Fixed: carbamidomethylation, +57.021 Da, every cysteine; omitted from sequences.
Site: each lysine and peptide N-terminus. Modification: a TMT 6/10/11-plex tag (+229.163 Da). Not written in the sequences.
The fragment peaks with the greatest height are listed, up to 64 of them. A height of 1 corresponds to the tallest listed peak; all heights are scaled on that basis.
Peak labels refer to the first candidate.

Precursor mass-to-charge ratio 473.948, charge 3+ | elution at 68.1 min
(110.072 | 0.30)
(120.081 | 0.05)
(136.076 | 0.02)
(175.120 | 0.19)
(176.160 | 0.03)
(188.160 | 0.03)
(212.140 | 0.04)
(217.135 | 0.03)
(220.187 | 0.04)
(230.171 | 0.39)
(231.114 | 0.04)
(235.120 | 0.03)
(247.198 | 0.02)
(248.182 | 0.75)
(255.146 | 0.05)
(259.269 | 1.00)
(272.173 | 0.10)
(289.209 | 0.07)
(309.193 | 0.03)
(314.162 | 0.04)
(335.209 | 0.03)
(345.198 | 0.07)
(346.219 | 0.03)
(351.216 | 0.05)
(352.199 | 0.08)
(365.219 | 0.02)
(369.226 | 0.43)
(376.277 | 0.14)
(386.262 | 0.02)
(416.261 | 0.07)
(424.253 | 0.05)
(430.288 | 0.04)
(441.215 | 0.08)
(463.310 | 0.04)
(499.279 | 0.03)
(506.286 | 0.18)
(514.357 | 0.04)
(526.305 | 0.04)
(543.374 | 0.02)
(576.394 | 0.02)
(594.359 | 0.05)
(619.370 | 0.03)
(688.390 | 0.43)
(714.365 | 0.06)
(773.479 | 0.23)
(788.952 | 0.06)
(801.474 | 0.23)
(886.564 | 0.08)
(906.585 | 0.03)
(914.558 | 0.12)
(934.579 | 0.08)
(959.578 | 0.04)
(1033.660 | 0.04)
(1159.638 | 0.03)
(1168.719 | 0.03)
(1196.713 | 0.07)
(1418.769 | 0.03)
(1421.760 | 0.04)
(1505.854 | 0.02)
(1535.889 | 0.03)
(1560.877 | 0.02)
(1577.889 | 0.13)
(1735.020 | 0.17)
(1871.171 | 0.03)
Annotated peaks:
y1 +R 175.120
y2 +P 272.173
y3 +P 369.226
b2 +EF 506.286
b3 +I 619.370
b4 +S(-h2o) 688.390
b5 +L 801.474
b6 +L 914.558
y2-17 255.146
y3-18 351.216
y3-17 352.199
a5 773.479
a6 886.564
imm H 110.072
imm F 120.081
whole tag 230.171
Candidate: EFIS(-h2o)LLHPPR
Conf.: 60%
Other candidates: E(-h2o)FISLLHPPR (prob. 25%)
Localization is not certain.
Protein match: Putative 6-phosphogluconate dehydrogenase YqeC (yqeC, P54448) | Position in protein: 52-61 | Organism: Bacillus subtilis

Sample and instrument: The sample originates from Bacillus subtilis PY79. Experimental condition: strain: PY79; material: mature spores; extract: high pH reversed-phase peptide fraction; fraction: 8. Digested with trypsin. Tandem mass spectra were obtained on Orbitrap Fusion.